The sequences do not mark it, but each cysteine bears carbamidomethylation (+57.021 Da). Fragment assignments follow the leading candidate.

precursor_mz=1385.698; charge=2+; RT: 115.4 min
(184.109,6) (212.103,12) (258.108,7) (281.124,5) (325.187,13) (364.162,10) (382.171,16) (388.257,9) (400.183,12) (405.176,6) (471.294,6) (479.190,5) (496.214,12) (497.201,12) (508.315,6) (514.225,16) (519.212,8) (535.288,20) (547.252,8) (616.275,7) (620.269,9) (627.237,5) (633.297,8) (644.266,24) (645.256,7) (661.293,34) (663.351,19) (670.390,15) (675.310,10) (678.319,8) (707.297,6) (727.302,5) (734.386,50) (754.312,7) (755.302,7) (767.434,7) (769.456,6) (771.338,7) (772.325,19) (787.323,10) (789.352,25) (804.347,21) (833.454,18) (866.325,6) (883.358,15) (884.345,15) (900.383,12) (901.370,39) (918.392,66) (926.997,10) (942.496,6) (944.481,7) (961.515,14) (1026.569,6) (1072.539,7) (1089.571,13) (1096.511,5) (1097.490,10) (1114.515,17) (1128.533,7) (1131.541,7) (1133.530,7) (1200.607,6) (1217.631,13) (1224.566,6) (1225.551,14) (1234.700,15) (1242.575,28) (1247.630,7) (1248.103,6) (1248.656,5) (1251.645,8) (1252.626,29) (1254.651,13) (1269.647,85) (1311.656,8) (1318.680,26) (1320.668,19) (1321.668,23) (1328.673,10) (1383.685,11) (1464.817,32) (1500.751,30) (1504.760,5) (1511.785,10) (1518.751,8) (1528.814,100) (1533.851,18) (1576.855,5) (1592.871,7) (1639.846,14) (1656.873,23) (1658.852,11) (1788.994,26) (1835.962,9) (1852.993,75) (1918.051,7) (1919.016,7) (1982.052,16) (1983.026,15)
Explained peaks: 184.109 = a2; 212.103 = b2; 258.108 = int. QE; 281.124 = b3-H2O; 325.187 = int. PVQ; 382.171 = b4-H2O; 388.257 = y3; 400.183 = b4; 405.176 = int. FQE; 471.294 = y4-CH4SO; 496.214 = b5-H2O; 497.201 = b5-NH3; 514.225 = b5; 535.288 = y4; 547.252 = int. PSTNF; 633.297 = a6; 644.266 = b6-NH3; 661.293 = b6; 663.351 = y5; 670.390 = y6-CH4SO; 675.310 = int. PSTNFQ; 734.386 = y6; 769.456 = y7-CH4SO; 771.338 = b7-H2O; 772.325 = b7-NH3; 789.352 = b7; 833.454 = y7; 900.383 = b8-H2O; 901.370 = b8-NH3; 918.392 = b8; 926.997 = y16++; 944.481 = y8-NH3; 961.515 = y8; 1072.539 = y9-NH3; 1089.571 = y9; 1096.511 = b10-H2O; 1097.490 = b10-NH3; 1114.515 = b10; 1200.607 = y10-NH3; 1217.631 = y10; 1224.566 = b11-H2O; 1225.551 = b11-NH3; 1242.575 = b11; 1318.680 = y11; 1328.673 = y23++; 1464.817 = y13-CH4SO; 1511.785 = y13-NH3; 1528.814 = y13; 1592.871 = y14-CH4SO; 1639.846 = y14-NH3; 1656.873 = y14; 1788.994 = y16-CH4SO; 1835.962 = y16-NH3; 1852.993 = y16; 1982.052 = y17
Plausible peptides:
1) NPSTNFQEPVQPLTQQQVAQM(ox)QLK [99%]
PTMs: oxidation on M21 | Theoretical neutral mass: 2769.3756 Da | Explained intensity: 65% | Bond coverage: 18 of 23 | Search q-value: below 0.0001 | Observed mass: 2769.381 Da | Order not shown by the fragments: S3-T4, P9-V10, P12-L13, Q22-K24

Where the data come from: The origin of the sample is Homo sapiens. The study asks how cancer cells acquire resistance to PROTAC protein degraders. Total proteomes of degrader-resistant cancer cell lines, such as MZ1-resistant SUM159 cells, were compared with parental cells to identify resistance mechanisms, which pointed to the drug efflux pump MDR1. Experimental condition: strain: SUM159; material: cancer cells; resistance: MZ1-resistant; extract: total proteome. The protein sample was treated with trypsin for digestion. Fragment ions were generated by HCD.